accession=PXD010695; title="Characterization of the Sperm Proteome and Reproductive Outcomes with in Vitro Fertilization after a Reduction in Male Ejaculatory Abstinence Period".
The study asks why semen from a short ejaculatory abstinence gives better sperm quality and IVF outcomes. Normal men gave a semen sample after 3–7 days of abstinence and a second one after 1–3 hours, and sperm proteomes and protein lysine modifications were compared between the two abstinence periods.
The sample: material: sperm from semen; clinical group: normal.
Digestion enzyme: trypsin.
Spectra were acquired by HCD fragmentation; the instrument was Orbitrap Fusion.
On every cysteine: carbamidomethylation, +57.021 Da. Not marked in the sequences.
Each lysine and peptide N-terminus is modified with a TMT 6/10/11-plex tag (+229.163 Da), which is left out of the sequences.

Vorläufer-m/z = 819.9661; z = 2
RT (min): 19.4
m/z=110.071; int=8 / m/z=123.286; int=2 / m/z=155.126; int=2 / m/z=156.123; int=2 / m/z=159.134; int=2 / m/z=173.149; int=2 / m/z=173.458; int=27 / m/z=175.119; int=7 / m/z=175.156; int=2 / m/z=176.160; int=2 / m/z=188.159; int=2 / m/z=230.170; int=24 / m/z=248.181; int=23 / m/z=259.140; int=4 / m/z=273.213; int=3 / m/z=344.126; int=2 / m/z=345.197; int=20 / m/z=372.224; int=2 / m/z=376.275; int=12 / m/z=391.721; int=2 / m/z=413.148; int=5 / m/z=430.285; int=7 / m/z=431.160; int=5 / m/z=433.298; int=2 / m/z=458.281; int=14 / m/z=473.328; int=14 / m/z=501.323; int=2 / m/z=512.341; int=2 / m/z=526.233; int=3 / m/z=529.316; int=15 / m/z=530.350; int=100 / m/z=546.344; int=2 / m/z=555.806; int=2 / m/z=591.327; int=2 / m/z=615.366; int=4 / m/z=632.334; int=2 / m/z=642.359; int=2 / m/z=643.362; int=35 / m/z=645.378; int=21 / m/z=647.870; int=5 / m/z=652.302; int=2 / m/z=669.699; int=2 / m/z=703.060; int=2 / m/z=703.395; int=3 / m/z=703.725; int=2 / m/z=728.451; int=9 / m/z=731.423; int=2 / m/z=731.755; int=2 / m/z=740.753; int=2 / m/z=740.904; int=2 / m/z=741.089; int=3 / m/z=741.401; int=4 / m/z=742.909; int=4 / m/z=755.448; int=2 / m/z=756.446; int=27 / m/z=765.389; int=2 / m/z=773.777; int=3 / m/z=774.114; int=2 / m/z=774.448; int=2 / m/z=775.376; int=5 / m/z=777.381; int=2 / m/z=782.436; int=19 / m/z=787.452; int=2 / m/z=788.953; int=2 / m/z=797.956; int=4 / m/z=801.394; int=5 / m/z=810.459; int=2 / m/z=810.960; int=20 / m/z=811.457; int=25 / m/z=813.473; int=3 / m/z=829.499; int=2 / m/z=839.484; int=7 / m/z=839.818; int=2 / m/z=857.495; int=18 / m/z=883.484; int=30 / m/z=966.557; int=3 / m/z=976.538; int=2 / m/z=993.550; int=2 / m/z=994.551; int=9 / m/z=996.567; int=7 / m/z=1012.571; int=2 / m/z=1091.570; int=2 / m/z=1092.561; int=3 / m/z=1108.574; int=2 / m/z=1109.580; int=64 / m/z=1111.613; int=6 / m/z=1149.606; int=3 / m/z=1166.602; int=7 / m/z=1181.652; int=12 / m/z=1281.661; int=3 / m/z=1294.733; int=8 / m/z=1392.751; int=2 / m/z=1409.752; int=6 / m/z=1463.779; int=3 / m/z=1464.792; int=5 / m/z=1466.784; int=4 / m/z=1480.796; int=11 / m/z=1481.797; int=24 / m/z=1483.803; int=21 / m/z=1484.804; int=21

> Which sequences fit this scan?
DLANITHDGPK (99%)

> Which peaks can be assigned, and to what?
mz,ion
376.28,y1
473.33,y2
530.35,y3
645.38,y4
782.44,y5
391.72,y5²⁺
883.48,y6
996.57,y7
555.81,y8²⁺
1181.65,y9
591.33,y9²⁺
1294.73,y10
647.87,y10²⁺
345.20,b1
458.28,b2
529.32,b3
643.36,b4
756.45,b5
857.50,b6
994.55,b7
1109.58,b8
1166.60,b9
632.33,b10²⁺
512.34,y3-H2O
839.48,b6-H2O
976.54,b7-H2O
1091.57,b8-H2O
1092.56,b8-NH3
430.29,a2
501.32,a3
615.37,a4
728.45,a5
829.50,a6
966.56,a7
810.96,precursor-H2O²⁺
811.46,precursor-NH3²⁺
110.07,imm(H)
230.17,tag ion

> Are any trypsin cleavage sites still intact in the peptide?
No.

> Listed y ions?
y1, y2, y3, y4, y5, y6, y7, y8, y9 and y10.